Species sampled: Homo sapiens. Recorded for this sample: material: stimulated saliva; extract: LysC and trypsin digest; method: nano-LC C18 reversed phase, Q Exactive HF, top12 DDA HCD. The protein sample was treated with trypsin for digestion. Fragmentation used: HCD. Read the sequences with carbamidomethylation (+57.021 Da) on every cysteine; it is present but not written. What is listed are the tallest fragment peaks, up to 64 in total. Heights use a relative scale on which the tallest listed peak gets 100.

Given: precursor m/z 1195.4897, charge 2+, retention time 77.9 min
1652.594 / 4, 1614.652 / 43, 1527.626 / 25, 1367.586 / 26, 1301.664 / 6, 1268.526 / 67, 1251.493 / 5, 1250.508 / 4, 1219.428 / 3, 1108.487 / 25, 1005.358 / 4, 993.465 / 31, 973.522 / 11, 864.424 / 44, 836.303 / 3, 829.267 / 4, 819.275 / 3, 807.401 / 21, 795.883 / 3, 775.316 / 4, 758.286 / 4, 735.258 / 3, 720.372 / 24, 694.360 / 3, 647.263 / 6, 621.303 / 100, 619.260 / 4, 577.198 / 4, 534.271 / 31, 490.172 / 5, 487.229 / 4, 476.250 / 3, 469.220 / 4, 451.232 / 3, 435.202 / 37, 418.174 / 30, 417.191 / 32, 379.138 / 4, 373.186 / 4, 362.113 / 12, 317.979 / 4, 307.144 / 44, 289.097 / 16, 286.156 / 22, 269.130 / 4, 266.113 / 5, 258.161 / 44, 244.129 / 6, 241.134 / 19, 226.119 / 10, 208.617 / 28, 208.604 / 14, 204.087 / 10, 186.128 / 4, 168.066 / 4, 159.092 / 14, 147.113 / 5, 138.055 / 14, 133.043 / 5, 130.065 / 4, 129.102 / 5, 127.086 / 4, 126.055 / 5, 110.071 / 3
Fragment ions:
| m/z | ion |
|---|---|
| 129.102 | y1-H2O |
| 133.043 | imm C(cam) |
| 147.113 | y1 |
| 159.092 | imm W |
| 226.119 | int. GSV-H2O |
| 244.129 | int. GSV |
| 258.161 | a2 |
| 286.156 | b2 |
| 289.097 | int. CQ |
| 307.144 | y2 |
| 362.113 | int. SNC |
| 373.186 | b3 |
| 417.191 | y3-H2O |
| 418.174 | y3-NH3 |
| 435.202 | y3 |
| 469.220 | b4-H2O |
| 487.229 | b4 |
| 490.172 | int. SNCQ |
| 534.271 | y4 |
| 621.303 | y5 |
| 647.263 | b5 |
| 720.372 | y6 |
| 758.286 | b6-NH3 |
| 775.316 | b6 |
| 807.401 | y7 |
| 864.424 | y8 |
| 993.465 | y9 |
| 1005.358 | b8-NH3 |
| 1108.487 | y10 |
| 1250.508 | y11-H2O |
| 1251.493 | y11-NH3 |
| 1268.526 | y11 |
| 1367.586 | y12 |
| 1527.626 | y13 |
| 1614.652 | y14 |
| 1652.594 | b14-NH3 |
Interpretation: WVSNCQSCVCDEGSVSVQCK with an M+1 precursor
Reliability: probable
Mods: only the fixed ones
Molecular formula: C94H149N29O36S4
Theoretical neutral mass: 2387.9603 Da
Bonds covered: 18 of 19
Taxon: Homo sapiens
Observed mass: 2388.965 Da (M+1 peak)